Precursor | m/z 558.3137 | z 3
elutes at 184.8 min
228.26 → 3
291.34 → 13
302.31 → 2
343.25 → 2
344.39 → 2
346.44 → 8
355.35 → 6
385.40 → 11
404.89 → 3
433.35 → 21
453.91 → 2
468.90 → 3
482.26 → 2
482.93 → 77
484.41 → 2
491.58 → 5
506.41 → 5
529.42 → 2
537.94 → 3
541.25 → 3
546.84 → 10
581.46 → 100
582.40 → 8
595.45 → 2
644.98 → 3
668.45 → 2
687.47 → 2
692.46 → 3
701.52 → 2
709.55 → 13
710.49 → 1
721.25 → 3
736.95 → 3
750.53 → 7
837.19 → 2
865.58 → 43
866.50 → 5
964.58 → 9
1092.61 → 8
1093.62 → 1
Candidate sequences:
* (+229.16)-EFPFDVQPVPLR 0.99
Backbone bonds with an ion: 7 of 11
Marked peaks: 291.34 (y5++); 346.44 (y6-H2O++); 355.35 (y6++); 385.40 (y3); 404.89 (y7++); 433.35 (b5++); 482.93 (b6++); 484.41 (y4); 506.41 (b2); 537.94 (b7-H2O++); 546.84 (b7++); 581.46 (y5); 582.40 (y5 isotope); 595.45 (b8++); 644.98 (b9++); 692.46 (y6-NH3); 709.55 (y6); 710.49 (y6 isotope); 750.53 (b4); 865.58 (b5); 866.50 (b5 isotope); 964.58 (b6); 1092.61 (b7); 1093.62 (b7 isotope)

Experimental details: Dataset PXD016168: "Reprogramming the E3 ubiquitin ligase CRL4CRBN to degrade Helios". Sample origin: Homo sapiens. Peptides were generated by digestion with trypsin. Spectra were recorded on Orbitrap Fusion Lumos using CID fragmentation. Fragment m/z values are accurate only to about 0.5.